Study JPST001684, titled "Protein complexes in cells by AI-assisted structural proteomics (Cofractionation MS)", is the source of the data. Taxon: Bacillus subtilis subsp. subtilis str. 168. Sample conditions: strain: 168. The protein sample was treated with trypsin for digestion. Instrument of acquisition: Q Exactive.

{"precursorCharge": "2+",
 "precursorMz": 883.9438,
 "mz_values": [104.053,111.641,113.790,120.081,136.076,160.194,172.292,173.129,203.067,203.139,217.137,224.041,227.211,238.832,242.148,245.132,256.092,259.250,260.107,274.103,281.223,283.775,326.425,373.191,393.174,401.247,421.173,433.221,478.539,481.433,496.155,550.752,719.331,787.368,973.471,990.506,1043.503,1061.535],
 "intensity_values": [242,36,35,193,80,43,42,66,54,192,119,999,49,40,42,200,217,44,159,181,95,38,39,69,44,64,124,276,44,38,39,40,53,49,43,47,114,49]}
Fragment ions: 203.139 y2 +IA; 203.067 b2 +DS; 274.103 b3 +A; 421.173 b4 +F; 719.331 b7 +LNA; 990.506 b10 +SLA; 1061.535 b11 +A; 256.092 b3-H2O; 973.471 b10-NH3; 1043.503 b11-H2O; 373.191 int MQL; 104.053 imm(M); 120.081 imm(F)
Candidate peptides:
- DSAFLNASLAAMQLMIA (probable, 90%)
Error: -0.7 ppm; Intensity explained: 37%; Bond coverage: 7 of 16; Source protein: Putative NAD(P)H nitroreductase YodC (yodC, P81102); Position in protein: 127-143; Measured neutral mass: 1765.873 Da; Order not shown by the fragments: D1-S2, L5-A7, S8-A10, M12-M15, I16-A17